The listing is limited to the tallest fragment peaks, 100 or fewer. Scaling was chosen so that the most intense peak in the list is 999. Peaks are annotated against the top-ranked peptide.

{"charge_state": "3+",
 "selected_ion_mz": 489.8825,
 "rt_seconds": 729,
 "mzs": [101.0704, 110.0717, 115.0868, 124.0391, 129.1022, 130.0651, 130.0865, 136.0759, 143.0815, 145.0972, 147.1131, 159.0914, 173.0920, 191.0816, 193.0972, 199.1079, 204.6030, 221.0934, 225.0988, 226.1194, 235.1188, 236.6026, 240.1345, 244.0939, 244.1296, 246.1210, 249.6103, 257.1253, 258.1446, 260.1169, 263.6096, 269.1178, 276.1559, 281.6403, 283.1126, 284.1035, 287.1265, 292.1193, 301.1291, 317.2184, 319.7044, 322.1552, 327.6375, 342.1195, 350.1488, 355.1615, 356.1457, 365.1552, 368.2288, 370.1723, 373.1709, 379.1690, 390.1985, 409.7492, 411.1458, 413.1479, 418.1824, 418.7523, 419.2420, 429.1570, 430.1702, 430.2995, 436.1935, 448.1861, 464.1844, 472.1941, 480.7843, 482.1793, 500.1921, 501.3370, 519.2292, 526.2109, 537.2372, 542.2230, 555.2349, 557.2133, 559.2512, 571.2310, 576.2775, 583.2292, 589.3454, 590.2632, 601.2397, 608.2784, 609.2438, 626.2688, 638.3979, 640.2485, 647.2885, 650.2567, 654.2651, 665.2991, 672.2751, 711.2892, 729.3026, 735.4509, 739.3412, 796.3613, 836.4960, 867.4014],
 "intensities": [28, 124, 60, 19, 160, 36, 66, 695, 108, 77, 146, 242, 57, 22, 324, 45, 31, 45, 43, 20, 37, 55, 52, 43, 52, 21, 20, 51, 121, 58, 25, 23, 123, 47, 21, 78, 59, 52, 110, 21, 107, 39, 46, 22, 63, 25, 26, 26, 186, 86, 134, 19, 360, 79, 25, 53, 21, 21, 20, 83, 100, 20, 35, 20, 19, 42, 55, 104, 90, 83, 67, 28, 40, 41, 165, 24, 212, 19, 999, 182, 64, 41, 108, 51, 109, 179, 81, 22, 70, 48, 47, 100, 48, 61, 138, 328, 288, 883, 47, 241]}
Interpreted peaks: 147.1131 -> y1; 276.1559 -> y2; 390.1985 -> y3; 576.2775 -> y4; 739.3412 -> y5; 370.1723 -> y5(2+); 796.3613 -> y6; 867.4014 -> y7; 342.1195 -> b3; 429.1570 -> b4; 500.1921 -> b5; 601.2397 -> b6; 672.2751 -> b7; 729.3026 -> b8; 365.1552 -> b8(2+); 129.1022 -> y1-18; 130.0865 -> y1-17; 258.1446 -> y2-18; 373.1709 -> y3-17; 559.2512 -> y4-17; 411.1458 -> b4-18; 436.1935 -> b5-64; 482.1793 -> b5-18; 583.2292 -> b6-18; 292.1193 -> b6-18(2+); 608.2784 -> b7-64; 654.2651 -> b7-18; 327.6375 -> b7-18(2+); 665.2991 -> b8-64; 711.2892 -> b8-18; 356.1457 -> b8-18(2+); 472.1941 -> a5; 145.0972 -> internal AT-28; 173.0920 -> internal AT; 193.0972 -> internal GY-28; 221.0934 -> internal GY; 225.0988 -> internal HS; 244.0939 -> internal NE; 301.1291 -> internal WN; 322.1552 -> internal YW-28; 350.1488 -> internal YW; 430.1702 -> internal WNE; 110.0717 -> immonium H; 136.0759 -> immonium Y; 159.0914 -> immonium W
Plausible peptides: {"GM[Oxidation]HSATAGYWNEK": 0.99}
Mass error: +0.5 ppm; Explained intensity: 70%; Bonds covered: 10 of 12; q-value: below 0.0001; Neutral mass: 1466.626 Da
Probable co-eluting peptide: AATPHAIGLK/2 at m/z 489.79, with 143.0815 -> b2; 244.1296 -> b3; 317.2184 -> y3; 430.2995 -> y4; 501.3370 -> y5; 638.3979 -> y6; 735.4509 -> y7; 836.4960 -> y8

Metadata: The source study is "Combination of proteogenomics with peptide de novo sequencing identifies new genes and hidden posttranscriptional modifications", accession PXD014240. In terms of species, the sample is from Sordaria macrospora. Experimental condition: strain: R19027 (wild type); genotype: wild type; genome: PRJNA391581; material: mycelium; time: 7 days; medium: BMM liquid medium; method: trypsin digestion, pH 8. Digestion: trypsin.